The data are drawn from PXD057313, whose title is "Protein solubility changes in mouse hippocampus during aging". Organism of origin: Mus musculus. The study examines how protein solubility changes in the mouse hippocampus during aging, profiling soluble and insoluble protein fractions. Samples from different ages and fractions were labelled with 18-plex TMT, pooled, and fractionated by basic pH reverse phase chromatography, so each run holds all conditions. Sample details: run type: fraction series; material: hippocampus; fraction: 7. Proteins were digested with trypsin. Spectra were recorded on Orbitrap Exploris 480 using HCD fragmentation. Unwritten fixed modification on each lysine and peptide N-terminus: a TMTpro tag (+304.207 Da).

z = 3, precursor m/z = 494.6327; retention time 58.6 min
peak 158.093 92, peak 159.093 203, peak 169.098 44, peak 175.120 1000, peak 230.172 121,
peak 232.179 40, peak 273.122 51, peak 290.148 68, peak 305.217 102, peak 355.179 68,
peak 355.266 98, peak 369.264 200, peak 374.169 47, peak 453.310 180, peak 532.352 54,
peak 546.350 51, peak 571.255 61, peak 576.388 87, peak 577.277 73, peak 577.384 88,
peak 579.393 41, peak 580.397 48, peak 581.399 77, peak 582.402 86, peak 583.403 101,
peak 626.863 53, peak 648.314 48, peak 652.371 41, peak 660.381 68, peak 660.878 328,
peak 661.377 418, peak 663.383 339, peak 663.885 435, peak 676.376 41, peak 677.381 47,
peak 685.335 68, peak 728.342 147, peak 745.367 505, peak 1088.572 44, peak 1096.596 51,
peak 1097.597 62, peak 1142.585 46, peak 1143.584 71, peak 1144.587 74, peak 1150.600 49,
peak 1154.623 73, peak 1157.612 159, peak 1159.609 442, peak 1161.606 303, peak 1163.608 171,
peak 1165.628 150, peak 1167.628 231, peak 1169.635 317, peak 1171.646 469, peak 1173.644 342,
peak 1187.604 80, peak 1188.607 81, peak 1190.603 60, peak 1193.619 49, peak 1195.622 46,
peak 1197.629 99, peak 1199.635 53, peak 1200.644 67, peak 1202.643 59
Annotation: 175.12 y1, 745.37 y6, 159.09 imm. W, 369.26 b1²⁺, 453.31 b3²⁺, 728.34 y6-NH3, 305.22 cleaved tag, 158.09 y1-NH3, 577.28 y4, 290.15 y2, 355.18 int PAW, 571.26 int PAWTD, 273.12 y2-NH3, 546.35 b4²⁺, 648.31 y5, 374.17 y3-NH3
Leading candidate: KPAWTDR
Assignment confidence: 0.99
Also possible: none close
Modified residues: only the fixed ones | Calculated mass: 1480.8647 Da | Bond coverage: 6 of 6